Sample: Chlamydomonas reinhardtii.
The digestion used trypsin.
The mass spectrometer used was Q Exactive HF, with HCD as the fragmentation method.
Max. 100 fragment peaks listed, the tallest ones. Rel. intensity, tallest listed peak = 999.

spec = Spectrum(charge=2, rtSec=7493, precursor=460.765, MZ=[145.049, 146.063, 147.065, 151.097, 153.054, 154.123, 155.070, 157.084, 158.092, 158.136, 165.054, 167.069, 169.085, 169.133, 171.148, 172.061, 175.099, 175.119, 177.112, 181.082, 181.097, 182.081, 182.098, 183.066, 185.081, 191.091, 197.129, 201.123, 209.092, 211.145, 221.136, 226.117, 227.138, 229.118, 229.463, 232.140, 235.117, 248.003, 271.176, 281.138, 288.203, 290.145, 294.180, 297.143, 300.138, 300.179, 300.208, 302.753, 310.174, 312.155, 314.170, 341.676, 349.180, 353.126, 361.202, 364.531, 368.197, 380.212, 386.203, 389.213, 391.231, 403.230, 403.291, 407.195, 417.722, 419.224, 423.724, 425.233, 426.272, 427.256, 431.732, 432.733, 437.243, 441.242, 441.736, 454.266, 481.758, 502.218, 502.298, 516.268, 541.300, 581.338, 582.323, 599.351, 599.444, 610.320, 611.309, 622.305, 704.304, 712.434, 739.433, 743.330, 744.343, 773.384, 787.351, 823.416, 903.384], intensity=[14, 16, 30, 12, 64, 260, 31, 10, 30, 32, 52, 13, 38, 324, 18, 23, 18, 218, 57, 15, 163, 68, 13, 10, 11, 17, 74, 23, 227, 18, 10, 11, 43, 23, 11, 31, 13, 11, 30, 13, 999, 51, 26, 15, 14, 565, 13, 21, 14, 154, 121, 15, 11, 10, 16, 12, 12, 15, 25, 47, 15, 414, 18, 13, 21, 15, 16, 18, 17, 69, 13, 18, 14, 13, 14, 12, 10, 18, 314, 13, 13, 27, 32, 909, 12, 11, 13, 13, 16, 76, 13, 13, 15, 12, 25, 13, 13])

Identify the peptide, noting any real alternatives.
#1 [Gln->pyro-Glu]-QPIPVDLR [0.99]

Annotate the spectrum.
158.092 (y1-NH3); 169.133 (internal-PV-CO); 175.119 (y1); 181.097 (a2); 182.098 (a2 M+1); 197.129 (internal-PV); 201.123 (internal-DL-CO); 209.092 (b2); 211.145 (internal-PI); 229.118 (internal-DL); 271.176 (y2-NH3); 288.203 (y2); 294.180 (a3); 300.179 (y5 2+); 312.155 (internal-PVD); 386.203 (y3-NH3); 391.231 (a4); 403.230 (y3); 419.224 (b4); 502.298 (y4); 581.338 (y5-H2O); 582.323 (y5-NH3); 599.351 (y5); 712.434 (y6)

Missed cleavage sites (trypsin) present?
Missed sites: 0.

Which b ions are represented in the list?
b2 and b4.

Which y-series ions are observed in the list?
y1, y2, y3, y4, y5 and y6.

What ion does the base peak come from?
Identity of m/z 288.203: y2 - the last 2 residues (LR), charge 1+.